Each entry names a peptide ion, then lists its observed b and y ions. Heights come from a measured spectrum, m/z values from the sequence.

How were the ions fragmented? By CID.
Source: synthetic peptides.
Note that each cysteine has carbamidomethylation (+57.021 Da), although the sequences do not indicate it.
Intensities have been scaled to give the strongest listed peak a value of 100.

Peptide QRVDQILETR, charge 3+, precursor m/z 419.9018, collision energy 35
175.119: I = 3 [y1+]
250.135: I = 4 [b4++]
259.650: I = 29 [y4++]
276.167: I = 17 [y2+]
285.167: I = 2 [b2+]
314.164: I = 22 [b5++]
316.192: I = 8 [y5++]
370.706: I = 47 [b6++]
380.222: I = 2 [y6++]
384.235: I = 2 [b3+]
405.209: I = 71 [y3+]
427.248: I = 15 [b7++]
487.269: I = 1 [y8++]
491.769: I = 6 [b8++]
499.262: I = 4 [b4+]
518.293: I = 100 [y4+]
542.293: I = 2 [b9++]
565.320: I = 1 [y9++]
627.321: I = 33 [b5+]
631.377: I = 12 [y5+]
740.405: I = 22 [b6+]
759.436: I = 3 [y6+]

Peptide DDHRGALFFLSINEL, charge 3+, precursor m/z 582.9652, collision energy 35
261.145: I = 1 [y2+]
375.187: I = 3 [y3+]
383.186: I = 1 [b7++]
456.720: I = 3 [b8++]
524.221: I = 2 [b4+]
530.254: I = 10 [b9++]
575.304: I = 1 [y5+]
586.796: I = 4 [b10++]
630.312: I = 8 [b11++]
686.854: I = 8 [b12++]
743.875: I = 32 [b13++]
808.397: I = 100 [b14++]

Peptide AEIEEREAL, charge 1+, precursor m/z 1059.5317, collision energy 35
314.171: I = 2 [b3+]
443.214: I = 2 [b4+]
488.283: I = 24 [y4+]
572.256: I = 3 [b5+]
617.325: I = 73 [y5+]
728.357: I = 29 [b6+]
746.368: I = 10 [y6+]
857.400: I = 19 [b7+]
859.452: I = 100 [y7+]
928.437: I = 16 [b8+]

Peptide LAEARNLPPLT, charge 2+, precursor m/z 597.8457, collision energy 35
330.202: I = 5 [y3+]
427.255: I = 96 [y4+]
433.248: I = 5 [b8++]
481.775: I = 14 [b9++]
505.785: I = 2 [y9++]
538.317: I = 80 [b10++]
541.309: I = 2 [b5+]
655.352: I = 1 [b6+]
768.436: I = 100 [b7+]
865.489: I = 6 [b8+]
881.520: I = 1 [y8+]

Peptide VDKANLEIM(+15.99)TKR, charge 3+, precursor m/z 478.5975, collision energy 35
175.119: I = 5 [y1+]
215.103: I = 8 [b2+]
276.152: I = 6 [y4++]
303.214: I = 2 [y2+]
332.694: I = 68 [y5++]
343.198: I = 6 [b3+]
385.706: I = 25 [b7++]
397.215: I = 11 [y6++]
404.262: I = 17 [y3+]
414.235: I = 11 [b4+]
442.248: I = 6 [b8++]
453.758: I = 9 [y7++]
510.779: I = 23 [y8++]
515.766: I = 5 [b9++]
528.278: I = 5 [b5+]
546.298: I = 89 [y9++]
551.297: I = 22 [y4+]
610.345: I = 100 [y10++]
630.337: I = 5 [b11++]
641.362: I = 9 [b6+]
664.381: I = 20 [y5+]
667.858: I = 74 [y11++]
770.404: I = 25 [b7+]
793.424: I = 6 [y6+]
883.488: I = 3 [b8+]

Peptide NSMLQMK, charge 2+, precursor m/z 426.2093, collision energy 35
147.113: I = 5 [y1+]
202.082: I = 35 [b2+]
278.153: I = 14 [y2+]
325.672: I = 5 [y5++]
333.123: I = 30 [b3+]
369.188: I = 14 [y6++]
406.212: I = 24 [y3+]
446.207: I = 11 [b4+]
519.296: I = 78 [y4+]
574.265: I = 8 [b5+]
650.336: I = 100 [y5+]
705.306: I = 5 [b6+]
737.368: I = 14 [y6+]

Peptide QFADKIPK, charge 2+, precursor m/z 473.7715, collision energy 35
147.113: I = 7 [y1+]
243.176: I = 2 [y4++]
244.166: I = 100 [y2+]
276.134: I = 17 [b2+]
336.208: I = 9 [y6++]
347.171: I = 7 [b3+]
357.250: I = 22 [y3+]
400.719: I = 11 [b7++]
409.742: I = 13 [y7++]
462.198: I = 24 [b4+]
485.345: I = 59 [y4+]
590.293: I = 7 [b5+]
600.372: I = 20 [y5+]
671.409: I = 74 [y6+]
703.377: I = 35 [b6+]
800.430: I = 13 [b7+]
818.477: I = 11 [y7+]

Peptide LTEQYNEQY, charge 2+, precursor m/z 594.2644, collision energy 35
182.081: I = 24 [y1+]
215.139: I = 5 [b2+]
310.140: I = 16 [y2+]
344.182: I = 3 [b3+]
439.182: I = 43 [y3+]
472.240: I = 41 [b4+]
553.225: I = 86 [y4+]
635.304: I = 100 [b5+]
716.289: I = 24 [y5+]
749.346: I = 54 [b6+]
844.347: I = 8 [y6+]
878.389: I = 30 [b7+]
1006.448: I = 86 [b8+]